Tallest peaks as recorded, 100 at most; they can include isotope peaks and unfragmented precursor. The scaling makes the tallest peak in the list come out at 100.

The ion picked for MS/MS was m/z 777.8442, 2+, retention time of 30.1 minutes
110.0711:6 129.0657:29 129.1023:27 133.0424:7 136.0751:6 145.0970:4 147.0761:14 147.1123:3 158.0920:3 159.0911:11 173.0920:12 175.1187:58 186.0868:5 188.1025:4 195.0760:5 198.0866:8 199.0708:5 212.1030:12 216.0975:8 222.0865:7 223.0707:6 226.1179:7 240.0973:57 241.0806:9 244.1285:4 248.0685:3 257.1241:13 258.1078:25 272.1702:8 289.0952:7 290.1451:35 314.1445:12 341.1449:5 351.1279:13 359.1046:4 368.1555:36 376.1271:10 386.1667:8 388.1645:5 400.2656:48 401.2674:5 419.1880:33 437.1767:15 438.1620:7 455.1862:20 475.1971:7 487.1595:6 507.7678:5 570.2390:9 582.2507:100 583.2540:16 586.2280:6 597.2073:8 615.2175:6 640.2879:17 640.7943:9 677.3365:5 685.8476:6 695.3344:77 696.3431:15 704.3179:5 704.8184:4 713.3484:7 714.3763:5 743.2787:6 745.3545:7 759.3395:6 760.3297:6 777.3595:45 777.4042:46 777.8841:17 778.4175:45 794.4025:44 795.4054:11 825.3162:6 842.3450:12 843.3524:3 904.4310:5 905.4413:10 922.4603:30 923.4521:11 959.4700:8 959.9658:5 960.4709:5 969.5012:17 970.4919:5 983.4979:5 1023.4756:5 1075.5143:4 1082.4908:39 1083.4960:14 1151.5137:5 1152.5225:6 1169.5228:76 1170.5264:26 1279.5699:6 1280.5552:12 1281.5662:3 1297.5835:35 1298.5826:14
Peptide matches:
* EQQSC[Carbamidomethyl]QVIYEDR (prob. 0.99)
Formula: C63H99N19O25S | Monoisotopic mass: 1553.6780 Da | Explained intensity: 63% | Bond coverage: 10 of 11 | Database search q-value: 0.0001 | Observed mass: 1553.674 Da | Order not shown by the fragments: E1-Q2
Assigned peaks:
- 175.1187: y1
- 290.1451: y2
- 419.1880: y3
- 582.2507: y4
- 695.3344: y5
- 794.4025: y6
- 922.4603: y7
- 1082.4908: y8
- 1169.5228: y9
- 1297.5835: y10
- 258.1078: b2
- 386.1667: b3
- 158.0920: y1-NH3
- 905.4413: y7-NH3
- 1151.5137: y9-H2O
- 1279.5699: y10-H2O
- 1280.5552: y10-NH3
- 640.2879: y10-H2O^2+
- 704.3179: y11-H2O^2+
- 240.0973: b2-H2O
- 241.0806: b2-NH3
- 368.1555: b3-H2O
- 455.1862: b4-H2O
- 615.2175: b5-H2O
- 743.2787: b6-H2O
- 842.3450: b7-H2O
- 188.1025: int(QS-CO)
- 198.0866: int(QS-H2O)
- 216.0975: int(QS)
- 248.0685: int(SC[Carbamidomethyl])
- 257.1241: int(QQ)
- 289.0952: int(C[Carbamidomethyl]Q)
- 376.1271: int(QSC[Carbamidomethyl])
- 388.1645: int(C[Carbamidomethyl]QV)
- 475.1971: int(SC[Carbamidomethyl]QV)
- 133.0424: imm C(cam)
- 136.0751: imm Y
- 583.2540: y4 isotope
- 640.7943: y10-H2O^2+ isotope
- 696.3431: y5 isotope
- 704.8184: y11-H2O^2+ isotope
- 795.4054: y6 isotope
- 843.3524: b7-H2O isotope
- 1083.4960: y8 isotope
- 1152.5225: y9-H2O isotope
- 1170.5264: y9 isotope
- 1281.5662: y10-NH3 isotope
- 1298.5826: y10 isotope

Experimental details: Material from Moorella thermoacetica ATCC 39073 was analysed. Sample details: strain: ATCC 39073; material: spores; treatment: sporulation at 55 °C; medium: meat liver agar; extract: total spore protein extract. The proteins were cleaved with trypsin. Instrument = Exactive Plus; fragmentation = HCD.